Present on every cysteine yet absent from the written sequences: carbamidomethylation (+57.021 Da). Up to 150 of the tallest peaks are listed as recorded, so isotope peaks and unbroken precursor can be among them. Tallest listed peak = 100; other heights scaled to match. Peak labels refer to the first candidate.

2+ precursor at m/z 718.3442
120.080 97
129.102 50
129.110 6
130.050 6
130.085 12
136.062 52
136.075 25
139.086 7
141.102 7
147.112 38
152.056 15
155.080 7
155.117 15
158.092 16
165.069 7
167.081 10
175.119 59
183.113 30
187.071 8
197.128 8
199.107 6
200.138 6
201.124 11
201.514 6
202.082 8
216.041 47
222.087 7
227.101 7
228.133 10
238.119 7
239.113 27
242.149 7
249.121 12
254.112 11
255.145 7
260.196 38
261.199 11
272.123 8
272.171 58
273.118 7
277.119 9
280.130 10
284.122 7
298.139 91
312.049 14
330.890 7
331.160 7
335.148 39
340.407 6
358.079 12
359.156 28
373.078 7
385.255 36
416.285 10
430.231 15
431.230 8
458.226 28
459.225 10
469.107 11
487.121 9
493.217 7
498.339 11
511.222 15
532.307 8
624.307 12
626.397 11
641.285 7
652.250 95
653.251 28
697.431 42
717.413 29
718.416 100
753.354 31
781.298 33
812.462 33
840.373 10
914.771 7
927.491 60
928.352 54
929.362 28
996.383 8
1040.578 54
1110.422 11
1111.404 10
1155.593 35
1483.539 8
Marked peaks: [(175.119, "y1 +R"), (272.171, "y2 +P"), (385.255, "y3 +L"), (498.339, "y4 +I"), (626.397, "y5 +Q"), (697.431, "y6 +A"), (812.462, "y7 +D"), (927.491, "y8 +D"), (1040.578, "y9 +I"), (1155.593, "y10 +D"), (158.092, "y1-NH3"), (255.145, "y2-NH3"), (183.113, "b2-H3PO4"), (298.139, "b3-H3PO4"), (641.285, "b6-H3PO4"), (840.373, "b8-H3PO4")]
Leading candidate: T[Phospho]VDIDDAQILPR
Match confidence: almost certain
Runners-up: none
PTMs: phosphorylation on T1 | Formula: C58H99N16O24P | Theoretical neutral mass: 1434.6756 Da | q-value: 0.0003 | Order not shown by the fragments: T1-V2

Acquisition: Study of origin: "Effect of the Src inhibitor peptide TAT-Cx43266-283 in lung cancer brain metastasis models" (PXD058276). Taxonomy: Mus musculus. Enzymatic digestion was performed using trypsin. The spectra were recorded on Q Exactive.